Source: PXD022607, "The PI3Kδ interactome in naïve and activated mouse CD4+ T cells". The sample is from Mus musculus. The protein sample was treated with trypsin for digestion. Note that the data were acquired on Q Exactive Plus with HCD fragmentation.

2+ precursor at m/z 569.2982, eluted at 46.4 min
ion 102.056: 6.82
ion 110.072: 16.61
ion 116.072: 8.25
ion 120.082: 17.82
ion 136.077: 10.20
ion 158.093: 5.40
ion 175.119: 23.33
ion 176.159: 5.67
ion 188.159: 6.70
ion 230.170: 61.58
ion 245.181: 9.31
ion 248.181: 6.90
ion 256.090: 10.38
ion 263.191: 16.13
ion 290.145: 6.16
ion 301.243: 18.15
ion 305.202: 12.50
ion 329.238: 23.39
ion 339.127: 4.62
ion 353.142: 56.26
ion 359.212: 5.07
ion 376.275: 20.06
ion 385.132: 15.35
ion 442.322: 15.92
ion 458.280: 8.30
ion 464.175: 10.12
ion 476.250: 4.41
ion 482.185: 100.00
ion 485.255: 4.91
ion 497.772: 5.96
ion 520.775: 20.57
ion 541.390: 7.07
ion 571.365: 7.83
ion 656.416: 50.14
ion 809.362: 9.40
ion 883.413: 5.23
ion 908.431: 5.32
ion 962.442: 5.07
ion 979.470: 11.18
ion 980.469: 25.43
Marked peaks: y1 +P at 116.07 | y5 at 482.19 | y8 +LVD at 809.36 | b1 +(tmt)-V at 329.24 | b2 +L at 442.32 | b3 +V at 541.39 | b4 +D at 656.42 | y5-H2O at 464.18 | a1 at 301.24 | cleaved tag at 230.17
Potential peptides:
#1 (tmt)-VLVDEGSAP, carrying a sodium ion in place of a proton (+21.982 Da) at an undetermined site | 90%
Taxon: Mus musculus